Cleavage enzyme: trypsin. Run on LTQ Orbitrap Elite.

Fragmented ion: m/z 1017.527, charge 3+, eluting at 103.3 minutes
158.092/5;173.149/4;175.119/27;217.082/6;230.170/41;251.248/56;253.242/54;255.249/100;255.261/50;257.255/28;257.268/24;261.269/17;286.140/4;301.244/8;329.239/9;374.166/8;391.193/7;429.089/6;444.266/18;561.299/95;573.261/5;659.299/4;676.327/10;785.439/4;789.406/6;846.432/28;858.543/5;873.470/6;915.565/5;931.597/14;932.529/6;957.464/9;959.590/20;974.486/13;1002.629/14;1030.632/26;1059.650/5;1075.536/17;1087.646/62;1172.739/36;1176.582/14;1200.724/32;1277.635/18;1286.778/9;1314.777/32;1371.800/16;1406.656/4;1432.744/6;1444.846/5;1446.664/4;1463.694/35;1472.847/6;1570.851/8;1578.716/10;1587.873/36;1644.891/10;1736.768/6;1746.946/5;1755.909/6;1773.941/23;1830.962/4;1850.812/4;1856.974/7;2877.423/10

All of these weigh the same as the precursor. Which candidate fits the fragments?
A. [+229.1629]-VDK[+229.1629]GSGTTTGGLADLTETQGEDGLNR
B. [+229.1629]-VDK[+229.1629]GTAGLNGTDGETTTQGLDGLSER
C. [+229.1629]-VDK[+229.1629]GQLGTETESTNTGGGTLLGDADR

B fits best. Matched b and y ions stand at 5 for A, 28 for B and 5 for C.

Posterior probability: 99%
Marked peaks: y1-NH3 158.092; y1 175.119; int(TD) 217.082; intact tag 230.170; int(GLD) 286.140; a1 301.244; b1 329.239; y3-NH3 374.166; y3 391.193; b2 444.266; y5 561.299; y6-NH3 659.299; y6 676.327; b12-H2O++ 785.439; y7 789.406; y8 846.432; b4 858.543; a5 931.597; y9-NH3 957.464; b5 959.590; y9 974.486; a6 1002.629; b6 1030.632; a7 1059.650; y10 1075.536; b7 1087.646; a8 1172.739; y11 1176.582; b8 1200.724; y12 1277.635; a9 1286.778; b9 1314.777; b10 1371.800; y13 1406.656; a11 1444.846; y14-NH3 1446.664; y14 1463.694; b11 1472.847; b12-NH3 1570.851; y15 1578.716; b12 1587.873; b13 1644.891; y17 1736.768; b14-H2O 1755.909; b14 1773.941; y18 1850.812; b15-H2O 1856.974